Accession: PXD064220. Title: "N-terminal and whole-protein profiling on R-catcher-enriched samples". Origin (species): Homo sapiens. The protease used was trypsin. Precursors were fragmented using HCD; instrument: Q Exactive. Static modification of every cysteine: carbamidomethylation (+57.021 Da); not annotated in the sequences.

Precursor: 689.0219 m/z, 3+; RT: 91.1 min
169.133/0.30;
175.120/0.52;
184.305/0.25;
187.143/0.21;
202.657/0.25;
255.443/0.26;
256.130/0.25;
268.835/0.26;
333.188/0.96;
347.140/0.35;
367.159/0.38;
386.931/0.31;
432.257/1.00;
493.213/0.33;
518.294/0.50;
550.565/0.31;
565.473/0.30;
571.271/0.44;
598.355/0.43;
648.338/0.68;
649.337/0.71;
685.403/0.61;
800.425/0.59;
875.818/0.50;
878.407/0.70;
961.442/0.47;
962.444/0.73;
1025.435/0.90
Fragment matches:
ion	m/z
y8+	1025.44
y8-CH4SO+ 13C	962.44
y5+	649.34
y7+	878.41
y1+	175.12
y4+	518.29
y8-CH4SO+	961.44
b5+	598.36
internal NMT	347.14
Peptide call: KELVQVQTLM(+15.99)DNMTLER picked at isotope +1 (confidence 90%)
Modified residues: oxidation on M10
Elemental formula: C86H150N24O30S2
Explained intensity: 39%
Bonds covered: 6 of 16
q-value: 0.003
Protein: Early endosome antigen 1 (EEA1, Q15075)
Organism: Homo sapiens
Order not shown by the fragments: K1-Q5, V6-L9, D11-N12, T14-E16